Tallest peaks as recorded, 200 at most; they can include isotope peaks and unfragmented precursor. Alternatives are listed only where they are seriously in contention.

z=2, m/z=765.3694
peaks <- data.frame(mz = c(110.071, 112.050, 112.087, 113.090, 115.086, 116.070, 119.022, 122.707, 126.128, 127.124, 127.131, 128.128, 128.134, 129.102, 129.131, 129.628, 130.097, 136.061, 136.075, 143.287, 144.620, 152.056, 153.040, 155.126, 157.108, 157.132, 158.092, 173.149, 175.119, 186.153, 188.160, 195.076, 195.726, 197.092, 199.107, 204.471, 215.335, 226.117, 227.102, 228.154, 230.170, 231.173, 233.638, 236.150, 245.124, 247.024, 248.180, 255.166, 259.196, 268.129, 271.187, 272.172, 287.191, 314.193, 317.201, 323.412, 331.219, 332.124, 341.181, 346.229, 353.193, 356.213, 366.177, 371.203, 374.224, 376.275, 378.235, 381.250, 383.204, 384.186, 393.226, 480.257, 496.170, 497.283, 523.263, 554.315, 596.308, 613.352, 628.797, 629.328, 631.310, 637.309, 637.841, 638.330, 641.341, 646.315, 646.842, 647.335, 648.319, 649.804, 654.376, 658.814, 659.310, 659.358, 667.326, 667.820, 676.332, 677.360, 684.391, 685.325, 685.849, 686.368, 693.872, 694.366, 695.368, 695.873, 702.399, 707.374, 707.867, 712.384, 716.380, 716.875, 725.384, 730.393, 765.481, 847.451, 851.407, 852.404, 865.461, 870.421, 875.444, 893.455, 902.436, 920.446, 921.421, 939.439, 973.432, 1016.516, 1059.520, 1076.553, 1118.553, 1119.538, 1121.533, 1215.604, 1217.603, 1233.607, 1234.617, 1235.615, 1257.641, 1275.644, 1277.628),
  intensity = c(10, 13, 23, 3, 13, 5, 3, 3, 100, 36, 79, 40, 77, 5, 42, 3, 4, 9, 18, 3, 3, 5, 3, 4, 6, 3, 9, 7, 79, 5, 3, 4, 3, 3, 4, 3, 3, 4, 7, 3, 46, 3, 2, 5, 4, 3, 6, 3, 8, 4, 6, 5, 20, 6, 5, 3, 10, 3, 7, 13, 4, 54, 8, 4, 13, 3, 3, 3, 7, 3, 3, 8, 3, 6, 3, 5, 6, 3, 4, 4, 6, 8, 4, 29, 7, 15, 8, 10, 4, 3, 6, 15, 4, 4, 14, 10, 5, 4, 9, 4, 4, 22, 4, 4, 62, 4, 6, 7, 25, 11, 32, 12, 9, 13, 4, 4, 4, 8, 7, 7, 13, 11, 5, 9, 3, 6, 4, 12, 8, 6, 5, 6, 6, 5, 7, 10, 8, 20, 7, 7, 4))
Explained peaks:
y1 175.119
y2 331.219
y9 1076.553
b1 287.191
b7 973.432
y1-H2O 157.108
y1-NH3 158.092
y2-NH3 314.193
y9-NH3 1059.520
b2-H3PO4 356.213
b4-H3PO4 554.315
b5-H3PO4 641.341
b6-H3PO4 712.384
b7-H3PO4 875.444
b10-H3PO4 1257.641
b10-H3PO4++ 629.328
a1 259.196
prec-H3PO4++ 716.380
int(PER) 383.204
immonium R-NH3 112.087
immonium Y 136.075
cleaved tag 230.170
reporter ion 126.128
reporter ion 127.124
reporter ion 127.131
reporter ion 128.128
reporter ion 128.134
reporter ion 129.131
immonium R-NH3 M+1 113.090
cleaved tag M+1 231.173
prec-H3PO4++ M+1 716.875
Putative peptide: (+229.16)-GS(+79.97)PTSAYPERR (medium) / (+229.16)-GSPTS(+79.97)AYPERR (very low) / (+229.16)-GSPT(+79.97)SAYPERR (very low)
The fragments leave the site open.
Species: Homo sapiens; Neutral mass: 1528.724 Da

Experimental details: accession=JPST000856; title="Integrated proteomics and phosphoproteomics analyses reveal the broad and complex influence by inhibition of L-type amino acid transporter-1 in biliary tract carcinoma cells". The sample is from Homo sapiens. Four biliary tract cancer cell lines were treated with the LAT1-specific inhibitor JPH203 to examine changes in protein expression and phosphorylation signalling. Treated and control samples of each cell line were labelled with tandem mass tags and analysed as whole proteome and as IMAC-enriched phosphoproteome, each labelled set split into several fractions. Sample conditions: strain: HuCCT1; material: biliary tract cancer cells; extract: IMAC phosphopeptide enrichment. Peptides were produced with trypsin as the protease. The experiment used Q Exactive as its mass spectrometer.